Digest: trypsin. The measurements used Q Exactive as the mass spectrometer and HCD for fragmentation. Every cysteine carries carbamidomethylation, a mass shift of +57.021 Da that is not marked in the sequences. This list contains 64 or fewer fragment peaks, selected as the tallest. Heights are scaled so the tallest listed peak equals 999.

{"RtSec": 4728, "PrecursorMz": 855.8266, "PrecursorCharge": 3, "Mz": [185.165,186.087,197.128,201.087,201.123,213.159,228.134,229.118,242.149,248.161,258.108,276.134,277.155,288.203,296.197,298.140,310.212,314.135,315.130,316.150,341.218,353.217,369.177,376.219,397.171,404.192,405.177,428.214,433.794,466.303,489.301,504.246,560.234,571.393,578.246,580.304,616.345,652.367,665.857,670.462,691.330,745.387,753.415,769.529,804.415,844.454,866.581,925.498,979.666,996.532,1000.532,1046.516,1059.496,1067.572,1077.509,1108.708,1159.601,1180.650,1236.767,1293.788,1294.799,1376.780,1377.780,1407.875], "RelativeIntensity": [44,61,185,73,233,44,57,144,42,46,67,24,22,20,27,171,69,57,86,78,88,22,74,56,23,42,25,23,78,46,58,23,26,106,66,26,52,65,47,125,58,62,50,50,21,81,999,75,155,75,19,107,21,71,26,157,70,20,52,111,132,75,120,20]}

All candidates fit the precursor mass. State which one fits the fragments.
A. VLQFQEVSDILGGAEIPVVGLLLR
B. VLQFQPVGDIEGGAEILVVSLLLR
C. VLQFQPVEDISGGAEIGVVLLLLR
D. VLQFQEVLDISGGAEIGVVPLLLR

A. Counting the matched b and y ions gives 17 for A, 4 for B, 4 for C and 12 for D.

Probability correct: 99%
Identified fragments: {"y2": 288.20, "y5": 571.39, "y6": 670.46, "y7": 769.53, "y8": 866.58, "y8^2+": 433.79, "y9": 979.67, "y10": 1108.71, "y12": 1236.77, "y13": 1293.79, "b2": 213.16, "b3": 341.22, "b5": 616.35, "b6": 745.39, "b7": 844.45, "b9": 1046.52, "b10": 1159.60, "a2": 185.17, "internal GGA": 186.09, "internal PV": 197.13, "internal AE": 201.09, "internal EV-CO": 201.12, "internal LGG": 228.13, "internal EV": 229.12, "internal LQ": 242.15, "internal QE": 258.11, "internal QF": 276.13, "internal PVV": 296.20, "internal EVS-H2O": 298.14, "internal IPV": 310.21, "internal GGAE": 315.13, "internal EVS": 316.15, "internal PVVG": 353.22, "internal QFQ": 404.19, "internal FQE": 405.18, "internal PVVGL": 466.30, "internal FQEV": 504.25, "y13 isotope": 1294.80}